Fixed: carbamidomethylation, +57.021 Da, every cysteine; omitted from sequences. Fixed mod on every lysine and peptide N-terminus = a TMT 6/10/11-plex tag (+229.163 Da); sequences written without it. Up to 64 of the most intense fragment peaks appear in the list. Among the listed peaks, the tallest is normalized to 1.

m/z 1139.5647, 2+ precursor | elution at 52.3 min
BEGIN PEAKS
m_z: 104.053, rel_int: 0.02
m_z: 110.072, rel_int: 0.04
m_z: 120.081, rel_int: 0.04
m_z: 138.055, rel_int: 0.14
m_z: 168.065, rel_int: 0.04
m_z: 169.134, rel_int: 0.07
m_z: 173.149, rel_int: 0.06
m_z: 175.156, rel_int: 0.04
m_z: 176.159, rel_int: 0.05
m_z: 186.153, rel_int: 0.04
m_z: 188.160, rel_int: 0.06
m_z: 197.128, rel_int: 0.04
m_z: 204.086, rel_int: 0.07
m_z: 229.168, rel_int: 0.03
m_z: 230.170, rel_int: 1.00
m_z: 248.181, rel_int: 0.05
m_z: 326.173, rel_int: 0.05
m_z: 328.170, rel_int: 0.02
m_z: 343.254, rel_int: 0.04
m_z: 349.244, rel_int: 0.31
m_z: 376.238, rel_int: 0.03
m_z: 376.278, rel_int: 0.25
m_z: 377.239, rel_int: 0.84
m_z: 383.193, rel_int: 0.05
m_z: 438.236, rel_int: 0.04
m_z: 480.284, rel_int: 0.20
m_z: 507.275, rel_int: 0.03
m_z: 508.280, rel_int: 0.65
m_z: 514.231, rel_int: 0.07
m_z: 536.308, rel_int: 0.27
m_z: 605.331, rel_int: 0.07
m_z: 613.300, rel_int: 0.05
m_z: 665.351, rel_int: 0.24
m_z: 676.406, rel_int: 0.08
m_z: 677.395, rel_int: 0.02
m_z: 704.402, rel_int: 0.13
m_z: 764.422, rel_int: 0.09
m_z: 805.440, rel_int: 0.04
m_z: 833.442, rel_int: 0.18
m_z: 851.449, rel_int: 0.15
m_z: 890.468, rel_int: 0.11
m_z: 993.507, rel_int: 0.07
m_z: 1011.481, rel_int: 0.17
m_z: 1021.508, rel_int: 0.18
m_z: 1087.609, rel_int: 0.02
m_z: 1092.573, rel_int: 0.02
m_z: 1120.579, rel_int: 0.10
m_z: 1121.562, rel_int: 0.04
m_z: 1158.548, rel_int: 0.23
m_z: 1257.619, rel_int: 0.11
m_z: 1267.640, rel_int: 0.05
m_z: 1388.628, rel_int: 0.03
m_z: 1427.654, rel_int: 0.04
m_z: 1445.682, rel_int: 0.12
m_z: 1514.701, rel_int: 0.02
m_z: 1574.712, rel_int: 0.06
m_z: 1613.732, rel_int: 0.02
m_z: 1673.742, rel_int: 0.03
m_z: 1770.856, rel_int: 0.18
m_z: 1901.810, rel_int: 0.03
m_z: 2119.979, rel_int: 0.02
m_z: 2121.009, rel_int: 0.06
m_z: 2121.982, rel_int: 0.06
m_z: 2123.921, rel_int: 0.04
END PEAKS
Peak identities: y1 +K 376.278 | y2 +C 536.308 | y3 +E 665.351 | y4 +V 764.422 | y5 +S 851.449 | y6 +C 1011.481 | y7 +F 1158.548 | y8 +V 1257.619 | y10 +GM 1445.682 | y11 +E 1574.712 | y13 +PV 1770.856 | b1 +F 377.239 | b2 +M 508.280 | b3 +P 605.331 | b4 +V 704.402 | b5 +E 833.442 | b6 +G 890.468 | b7 +M 1021.508 | b8 +V 1120.579 | b9 +F 1267.640 | b11 +CS 1514.701 | a1 349.244 | a2 480.284 | a4 676.406 | a7 993.507 | a8 1092.573 | internal PV-CO 169.134 | internal PV 197.128 | internal PVE 326.173 | internal MPV 328.170 | internal PVEG 383.193 | internal PVEGM 514.231 | internal PVEGMV 613.300 | imm(M) 104.053 | imm(F) 120.081 | cleaved tag 230.170
Peptide matches:
1. FMPVEGMVFCSVECK: very high, 99%
Modified residues: only the fixed ones
Precursor mass error: +3.4 ppm
Matched intensity: 84%
Cleavages seen: 14 of 14
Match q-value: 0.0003
Protein: Testin (TES, Q9UGI8)
Location: 403-417
Taxon: Homo sapiens

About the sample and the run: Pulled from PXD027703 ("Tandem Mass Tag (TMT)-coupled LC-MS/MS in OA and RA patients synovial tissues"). Organism(s): Homo sapiens. Sample conditions: run type: fraction series; material: synovial tissue; mixed groups: rheumatoid arthritis pools and osteoarthritis pools; extract: high pH reversed-phase peptide fraction. Proteolytic enzyme: trypsin. Instrument and fragmentation method: Q Exactive, HCD.